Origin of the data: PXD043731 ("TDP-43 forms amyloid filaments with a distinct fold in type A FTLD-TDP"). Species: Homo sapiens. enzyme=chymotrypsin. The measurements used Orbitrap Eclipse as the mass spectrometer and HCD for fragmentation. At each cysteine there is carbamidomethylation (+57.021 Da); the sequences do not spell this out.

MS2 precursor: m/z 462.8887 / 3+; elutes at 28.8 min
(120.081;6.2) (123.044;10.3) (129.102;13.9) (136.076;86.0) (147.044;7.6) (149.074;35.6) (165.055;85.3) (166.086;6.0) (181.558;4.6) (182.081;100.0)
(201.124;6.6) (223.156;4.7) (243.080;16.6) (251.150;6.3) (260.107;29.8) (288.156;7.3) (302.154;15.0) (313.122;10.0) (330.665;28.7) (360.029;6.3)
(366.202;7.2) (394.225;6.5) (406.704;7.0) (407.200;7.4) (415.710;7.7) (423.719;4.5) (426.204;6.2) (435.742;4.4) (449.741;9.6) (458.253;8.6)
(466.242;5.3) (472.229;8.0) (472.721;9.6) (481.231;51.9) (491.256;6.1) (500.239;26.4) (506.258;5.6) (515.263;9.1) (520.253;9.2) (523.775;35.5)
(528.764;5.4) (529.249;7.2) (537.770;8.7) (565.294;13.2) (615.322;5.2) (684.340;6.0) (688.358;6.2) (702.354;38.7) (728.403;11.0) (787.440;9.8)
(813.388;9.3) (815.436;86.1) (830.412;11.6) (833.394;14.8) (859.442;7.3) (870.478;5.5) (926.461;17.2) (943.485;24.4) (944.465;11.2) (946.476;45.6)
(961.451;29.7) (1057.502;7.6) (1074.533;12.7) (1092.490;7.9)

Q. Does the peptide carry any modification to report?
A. None to report.

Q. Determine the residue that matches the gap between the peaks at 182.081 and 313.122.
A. Measured gap 131.041 versus residue mass 131.040: a match to methionine (M).

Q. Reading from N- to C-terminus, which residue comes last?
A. Tyrosine, written Y.

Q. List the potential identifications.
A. MQSGRKGTDIMY - 0.99

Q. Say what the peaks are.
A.
- 136.076: imm. Y
- 182.081: y1+
- 243.080: b2-NH3+
- 260.107: b2+
- 313.122: y2+
- 423.719: b8++
- 426.204: y3+
- 472.229: b9-H2O++
- 472.721: b9-NH3++
- 481.231: b9++
- 528.764: b10-H2O++
- 537.770: b10++
- 688.358: b6+
- 961.451: b9+
- 1057.502: b10-NH3+
- 1074.533: b10+

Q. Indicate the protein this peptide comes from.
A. ADP/ATP translocase 2 (SLC25A5, P05141), residues 240 to 251.

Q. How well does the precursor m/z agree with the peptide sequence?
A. Error +0.8 ppm vs. calculated m/z 462.8883.